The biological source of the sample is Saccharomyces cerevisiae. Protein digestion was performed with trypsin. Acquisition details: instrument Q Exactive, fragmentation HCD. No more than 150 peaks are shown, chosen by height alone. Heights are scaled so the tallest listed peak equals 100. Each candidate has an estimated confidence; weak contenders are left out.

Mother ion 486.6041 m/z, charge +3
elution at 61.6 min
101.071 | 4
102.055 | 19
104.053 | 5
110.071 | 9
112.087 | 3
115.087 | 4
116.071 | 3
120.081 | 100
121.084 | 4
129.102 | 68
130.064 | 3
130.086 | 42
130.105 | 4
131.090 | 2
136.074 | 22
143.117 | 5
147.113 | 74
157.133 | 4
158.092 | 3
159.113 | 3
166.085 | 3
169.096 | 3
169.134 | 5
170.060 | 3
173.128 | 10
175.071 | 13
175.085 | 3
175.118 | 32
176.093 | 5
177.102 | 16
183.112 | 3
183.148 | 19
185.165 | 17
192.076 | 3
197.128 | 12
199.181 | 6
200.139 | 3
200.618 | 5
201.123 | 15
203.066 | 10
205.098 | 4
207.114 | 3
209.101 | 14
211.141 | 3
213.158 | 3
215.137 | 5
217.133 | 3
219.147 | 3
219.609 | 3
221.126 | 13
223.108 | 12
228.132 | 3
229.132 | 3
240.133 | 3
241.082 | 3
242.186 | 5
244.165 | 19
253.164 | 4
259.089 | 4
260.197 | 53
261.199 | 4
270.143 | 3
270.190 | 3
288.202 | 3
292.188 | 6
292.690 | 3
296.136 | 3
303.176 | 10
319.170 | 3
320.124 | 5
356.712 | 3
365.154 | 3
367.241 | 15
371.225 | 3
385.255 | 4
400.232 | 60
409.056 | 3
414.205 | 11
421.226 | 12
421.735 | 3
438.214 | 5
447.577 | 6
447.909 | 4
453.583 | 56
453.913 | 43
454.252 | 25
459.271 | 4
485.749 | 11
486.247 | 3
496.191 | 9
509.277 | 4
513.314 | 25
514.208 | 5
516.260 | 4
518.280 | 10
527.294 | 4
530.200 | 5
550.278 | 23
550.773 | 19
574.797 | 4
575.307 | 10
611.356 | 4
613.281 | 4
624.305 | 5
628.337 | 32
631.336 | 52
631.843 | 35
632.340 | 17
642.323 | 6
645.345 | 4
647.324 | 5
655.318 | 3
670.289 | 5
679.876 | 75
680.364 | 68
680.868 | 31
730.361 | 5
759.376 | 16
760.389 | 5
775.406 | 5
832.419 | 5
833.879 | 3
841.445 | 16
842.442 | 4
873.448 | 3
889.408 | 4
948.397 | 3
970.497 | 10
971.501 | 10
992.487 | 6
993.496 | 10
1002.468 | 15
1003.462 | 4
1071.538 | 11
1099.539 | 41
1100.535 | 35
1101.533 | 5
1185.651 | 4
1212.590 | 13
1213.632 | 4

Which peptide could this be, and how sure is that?
VPLRPFTEEEIK
Posterior probability: 0.99

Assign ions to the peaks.
| m/z | ion |
|---|---|
| 102.055 | immonium E |
| 112.087 | immonium R-17 |
| 120.081 | immonium F |
| 121.084 | immonium F M+1 |
| 129.102 | y1-18 |
| 130.086 | y1-17 |
| 130.105 | y1-18 M+1 |
| 131.090 | y1-17 M+1 |
| 147.113 | y1 |
| 169.134 | a2 |
| 197.128 | b2 |
| 242.186 | y2-18 |
| 260.197 | y2 |
| 261.199 | y2 M+1 |
| 367.241 | int(PLR) |
| 371.225 | y3-18 |
| 421.226 | y10^3+ |
| 453.583 | y11^3+ |
| 453.913 | y11^3+ M+1 |
| 454.252 | y11^3+ M+2 |
| 518.280 | y4 |
| 574.797 | y9^2+ |
| 631.336 | y10^2+ |
| 631.843 | y10^2+ M+1 |
| 632.340 | y10^2+ M+2 |
| 647.324 | y5 |
| 679.876 | y11^2+ |
| 730.361 | y6-18 |
| 992.487 | y8 |